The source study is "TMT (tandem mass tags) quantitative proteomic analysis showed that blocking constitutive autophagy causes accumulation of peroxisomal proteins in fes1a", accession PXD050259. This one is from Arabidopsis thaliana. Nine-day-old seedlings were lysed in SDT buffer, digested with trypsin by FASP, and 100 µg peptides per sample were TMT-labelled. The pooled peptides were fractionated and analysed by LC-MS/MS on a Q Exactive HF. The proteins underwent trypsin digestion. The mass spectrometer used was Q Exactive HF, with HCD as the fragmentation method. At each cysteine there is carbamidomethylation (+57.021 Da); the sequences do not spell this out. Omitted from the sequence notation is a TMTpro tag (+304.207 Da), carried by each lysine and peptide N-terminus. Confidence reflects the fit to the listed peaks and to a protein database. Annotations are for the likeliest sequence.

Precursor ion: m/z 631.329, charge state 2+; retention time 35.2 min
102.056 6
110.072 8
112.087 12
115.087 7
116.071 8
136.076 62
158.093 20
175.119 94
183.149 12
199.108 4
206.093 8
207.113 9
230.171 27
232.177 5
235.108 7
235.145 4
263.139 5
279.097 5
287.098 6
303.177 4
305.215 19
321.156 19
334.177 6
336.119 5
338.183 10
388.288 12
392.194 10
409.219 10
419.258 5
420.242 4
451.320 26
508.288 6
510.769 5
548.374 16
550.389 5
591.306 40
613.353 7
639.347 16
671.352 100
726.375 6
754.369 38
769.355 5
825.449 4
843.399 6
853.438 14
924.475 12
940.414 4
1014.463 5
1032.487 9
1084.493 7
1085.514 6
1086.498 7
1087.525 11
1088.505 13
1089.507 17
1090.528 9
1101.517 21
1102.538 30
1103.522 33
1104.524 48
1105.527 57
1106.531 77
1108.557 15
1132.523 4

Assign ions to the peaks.
671.352,y(5)
175.119,y(1)
136.076,immonium Y
591.306,b(3)
754.369,b(4)
158.093,y(1)-17
321.156,y(2)-17
305.215,whole tag
853.438,b(5)
924.475,b(6)
112.087,immonium R-17
392.194,y(3)-17
338.183,y(2)
409.219,y(3)
207.113,internal AY-28
235.108,internal AY
508.288,y(4)
726.375,a(4)
843.399,y(7)
334.177,internal YVA
419.258,b(1)
279.097,internal DY
336.119,internal GDY
263.139,internal YV
769.355,y(6)-17
825.449,a(5)
235.145,internal YV-28

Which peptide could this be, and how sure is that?
NGDYVAYR, probability 99%